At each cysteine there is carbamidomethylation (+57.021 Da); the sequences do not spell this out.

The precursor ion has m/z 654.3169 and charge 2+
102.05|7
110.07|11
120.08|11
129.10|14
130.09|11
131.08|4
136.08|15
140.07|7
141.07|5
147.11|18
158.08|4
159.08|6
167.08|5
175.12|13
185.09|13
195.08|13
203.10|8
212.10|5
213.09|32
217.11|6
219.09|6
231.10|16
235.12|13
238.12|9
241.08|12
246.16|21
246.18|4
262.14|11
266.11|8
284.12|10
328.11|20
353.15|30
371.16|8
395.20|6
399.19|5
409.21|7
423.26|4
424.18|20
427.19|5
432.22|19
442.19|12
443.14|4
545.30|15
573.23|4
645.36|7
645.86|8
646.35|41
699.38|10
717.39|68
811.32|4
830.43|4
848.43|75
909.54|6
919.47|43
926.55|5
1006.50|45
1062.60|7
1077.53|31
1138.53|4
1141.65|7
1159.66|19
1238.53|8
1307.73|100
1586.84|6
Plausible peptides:
#1 ETASAMATLGEAR 99%
Mods: none; Chemical formula: C52H90N16O21S; Calculated monoisotopic mass: 1306.6187 Da; Mass error: +0.4 ppm; Share of listed intensity explained: 51%; Neutral mass: 1306.619 Da; Order not fixed by the main ion series: E1-T2, G10-E11
Fragment ions: y1 = 175.12; y2 = 246.16; y4 = 432.22; y5 = 545.30; y6 = 646.35; y7 = 717.39; y8 = 848.43; y9 = 919.47; y10 = 1006.50; y11 = 1077.53; b2 = 231.10; y7-H2O = 699.38; b2-H2O = 213.09; b3-H2O = 284.12; b4-H2O = 371.16; b5-H2O = 442.19; b6-H2O = 573.23; a1 = 102.05; a2 = 203.10; int AS-CO = 131.08; int AS-H2O = 141.07; int AS = 159.08

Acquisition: The proteins were cleaved with trypsin. Data were collected on Orbitrap Fusion Lumos.